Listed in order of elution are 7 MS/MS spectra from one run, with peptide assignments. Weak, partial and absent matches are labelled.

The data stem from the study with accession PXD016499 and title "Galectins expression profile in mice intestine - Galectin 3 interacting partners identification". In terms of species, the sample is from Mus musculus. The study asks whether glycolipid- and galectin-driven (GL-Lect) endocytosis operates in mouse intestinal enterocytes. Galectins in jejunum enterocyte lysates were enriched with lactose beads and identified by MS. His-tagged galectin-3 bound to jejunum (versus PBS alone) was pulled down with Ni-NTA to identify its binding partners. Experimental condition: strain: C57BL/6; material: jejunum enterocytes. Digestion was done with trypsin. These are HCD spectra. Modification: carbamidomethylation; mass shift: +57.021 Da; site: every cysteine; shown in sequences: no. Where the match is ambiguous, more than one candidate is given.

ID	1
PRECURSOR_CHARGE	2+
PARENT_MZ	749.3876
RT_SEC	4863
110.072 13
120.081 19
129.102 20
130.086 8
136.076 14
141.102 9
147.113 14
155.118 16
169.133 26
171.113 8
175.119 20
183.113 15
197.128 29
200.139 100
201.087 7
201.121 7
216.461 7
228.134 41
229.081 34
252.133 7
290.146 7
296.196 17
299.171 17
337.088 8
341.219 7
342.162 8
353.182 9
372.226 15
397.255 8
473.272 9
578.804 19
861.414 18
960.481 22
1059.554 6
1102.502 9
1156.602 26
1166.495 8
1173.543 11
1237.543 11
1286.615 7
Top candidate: (ac)-ADIPVVICDTPQK - 80%
Ion assignments: 129.102 is y1-H2O | 130.086 is y1-NH3 | 147.113 is y1 | 201.087 is a2 | 229.081 is b2 | 296.196 is int(PVV) | 342.162 is b3 | 372.226 is y3 | 473.272 is y4 | 578.804 is y10(2+) | 861.414 is y7 | 960.481 is y8 | 1059.554 is y9 | 1156.602 is y10

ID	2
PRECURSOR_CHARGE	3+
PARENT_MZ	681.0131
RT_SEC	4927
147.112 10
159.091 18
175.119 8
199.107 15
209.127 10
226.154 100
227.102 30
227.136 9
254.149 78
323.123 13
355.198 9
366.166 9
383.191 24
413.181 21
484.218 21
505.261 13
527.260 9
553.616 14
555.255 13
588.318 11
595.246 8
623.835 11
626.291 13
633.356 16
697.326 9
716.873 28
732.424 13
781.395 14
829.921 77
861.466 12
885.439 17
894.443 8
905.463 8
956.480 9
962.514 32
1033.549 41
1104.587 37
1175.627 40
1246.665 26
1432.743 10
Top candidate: (+26)-NLEPEWAAAATEVKEQTK - 80%
Ion assignments: 147.112 is y1 | 159.091 is immonium W | 199.107 is int(EP-CO) | 226.154 is a2 | 227.102 is int(EP) | 254.149 is b2 | 355.198 is a3 | 366.166 is b3-NH3 | 383.191 is b3 | 413.181 is int(PEW) | 484.218 is int(PEWA) | 505.261 is y4 | 553.616 is y15(3+) | 555.255 is int(PEWAA) | 588.318 is y11(2+) | 623.835 is y12(2+) | 626.291 is int(PEWAAA) | 633.356 is y5 | 716.873 is y13(2+) | 732.424 is y6 | 781.395 is y14(2+) | 829.921 is y15(2+) | 861.466 is y7 | 885.439 is y16-H2O(2+) | 894.443 is y16(2+) | 962.514 is y8 | 1033.549 is y9 | 1104.587 is y10 | 1175.627 is y11 | 1246.665 is y12 | 1432.743 is y13

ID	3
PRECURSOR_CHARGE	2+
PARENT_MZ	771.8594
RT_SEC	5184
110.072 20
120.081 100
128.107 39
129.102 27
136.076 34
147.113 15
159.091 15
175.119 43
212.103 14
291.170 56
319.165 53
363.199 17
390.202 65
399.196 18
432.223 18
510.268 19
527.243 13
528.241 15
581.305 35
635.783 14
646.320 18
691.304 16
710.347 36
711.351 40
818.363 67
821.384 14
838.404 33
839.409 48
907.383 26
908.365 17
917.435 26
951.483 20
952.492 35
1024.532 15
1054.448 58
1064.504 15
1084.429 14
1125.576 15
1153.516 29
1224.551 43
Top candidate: (ac)-LYAVFTDYEHDK - 65%
Ion assignments: 110.072 is immonium H | 120.081 is immonium F | 128.107 is a1 | 129.102 is y1-H2O | 136.076 is immonium Y | 147.113 is y1 | 291.170 is a2 | 319.165 is b2 | 390.202 is b3 | 399.196 is y3 | 528.241 is y4 | 691.304 is y5 | 907.383 is y7 | 1054.448 is y8 | 1153.516 is y9 | 1224.551 is y10

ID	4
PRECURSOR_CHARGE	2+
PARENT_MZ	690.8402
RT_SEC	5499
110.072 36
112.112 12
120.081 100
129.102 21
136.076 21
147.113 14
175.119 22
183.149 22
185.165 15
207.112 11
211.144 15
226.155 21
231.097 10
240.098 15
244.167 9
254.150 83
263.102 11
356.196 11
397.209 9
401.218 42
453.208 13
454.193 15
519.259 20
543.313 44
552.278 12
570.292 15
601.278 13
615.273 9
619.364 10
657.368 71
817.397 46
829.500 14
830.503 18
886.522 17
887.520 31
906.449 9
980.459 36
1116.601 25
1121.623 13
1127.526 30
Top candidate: (+26)-INFYCPGSALGR - 35%
Ion assignments: 112.112 is a1 | 120.081 is immonium F | 136.076 is immonium Y | 175.119 is y1 | 226.155 is a2 | 254.150 is b2 | 401.218 is b3 | 657.368 is y7 | 817.397 is y8 | 980.459 is y9 | 1127.526 is y10

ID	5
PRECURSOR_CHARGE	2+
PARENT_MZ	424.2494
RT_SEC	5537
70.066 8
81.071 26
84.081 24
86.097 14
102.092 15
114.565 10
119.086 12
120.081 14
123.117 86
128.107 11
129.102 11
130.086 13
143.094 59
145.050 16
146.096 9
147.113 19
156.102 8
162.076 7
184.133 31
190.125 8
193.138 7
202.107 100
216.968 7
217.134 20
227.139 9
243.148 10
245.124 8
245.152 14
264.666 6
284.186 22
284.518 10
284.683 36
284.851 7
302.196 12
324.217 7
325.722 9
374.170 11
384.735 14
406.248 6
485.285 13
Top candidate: no reliable match

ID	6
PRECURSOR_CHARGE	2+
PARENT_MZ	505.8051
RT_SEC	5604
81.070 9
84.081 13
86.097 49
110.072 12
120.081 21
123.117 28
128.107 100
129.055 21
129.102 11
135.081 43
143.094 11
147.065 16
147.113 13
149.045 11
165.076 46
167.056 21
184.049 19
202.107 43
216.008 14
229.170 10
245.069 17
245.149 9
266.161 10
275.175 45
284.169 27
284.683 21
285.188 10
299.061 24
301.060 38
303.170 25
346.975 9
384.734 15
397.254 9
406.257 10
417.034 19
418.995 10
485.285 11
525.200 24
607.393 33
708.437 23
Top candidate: (ac)-IFTPLLHK - 75%
Ion assignments: 84.081 is immonium K-NH3 | 86.097 is immonium L/I | 110.072 is immonium H | 120.081 is immonium F | 128.107 is a1 | 129.102 is y1-H2O | 147.113 is y1 | 266.161 is y2-H2O | 275.175 is a2 | 284.169 is y2 | 303.170 is b2 | 397.254 is y3 | 607.393 is y5 | 708.437 is y6

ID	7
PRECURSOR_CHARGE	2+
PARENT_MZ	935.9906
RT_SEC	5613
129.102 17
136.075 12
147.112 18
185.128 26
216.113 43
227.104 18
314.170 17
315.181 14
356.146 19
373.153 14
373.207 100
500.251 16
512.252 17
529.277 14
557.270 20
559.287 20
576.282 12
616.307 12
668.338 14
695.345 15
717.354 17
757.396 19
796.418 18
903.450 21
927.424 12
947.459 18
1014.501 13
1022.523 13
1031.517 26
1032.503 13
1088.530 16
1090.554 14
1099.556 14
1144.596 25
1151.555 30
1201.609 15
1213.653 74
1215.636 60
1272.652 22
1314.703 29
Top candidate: no peptide assigned